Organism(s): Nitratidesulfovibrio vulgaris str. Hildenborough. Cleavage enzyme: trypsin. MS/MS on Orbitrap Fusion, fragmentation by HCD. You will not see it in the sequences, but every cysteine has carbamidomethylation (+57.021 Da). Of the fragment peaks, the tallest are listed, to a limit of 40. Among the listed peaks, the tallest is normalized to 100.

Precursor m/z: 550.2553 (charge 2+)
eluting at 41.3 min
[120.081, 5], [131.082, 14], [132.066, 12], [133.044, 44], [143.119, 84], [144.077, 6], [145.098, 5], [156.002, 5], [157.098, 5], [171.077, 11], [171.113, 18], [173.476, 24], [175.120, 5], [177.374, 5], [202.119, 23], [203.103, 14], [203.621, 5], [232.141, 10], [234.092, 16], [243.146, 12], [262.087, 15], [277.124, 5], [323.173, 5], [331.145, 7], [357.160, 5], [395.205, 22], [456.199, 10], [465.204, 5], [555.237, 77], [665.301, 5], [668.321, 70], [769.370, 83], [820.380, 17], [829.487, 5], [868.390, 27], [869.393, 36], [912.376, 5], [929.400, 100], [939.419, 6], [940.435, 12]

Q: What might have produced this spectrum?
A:
1. GICTLCYGR, probability 99%

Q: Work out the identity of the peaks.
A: 133.04 is immonium C(cam), 143.12 is a2, 171.11 is b2, 175.12 is y1, 232.14 is y2, 234.09 is internal CT-CO, 262.09 is internal CT, 331.15 is b3, 395.21 is y3, 456.20 is y7-H2O++, 465.20 is y7++, 555.24 is y4, 668.32 is y5, 769.37 is y6, 912.38 is y7-NH3, 929.40 is y7

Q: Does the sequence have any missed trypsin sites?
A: Missed cleavages: none.

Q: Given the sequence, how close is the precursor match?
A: The theoretical value, m/z 550.2548, yields a relative error of +0.9 ppm.

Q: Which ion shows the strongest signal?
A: m/z 929.400: y7, the last 7 residues (CTLCYGR), charge 1+.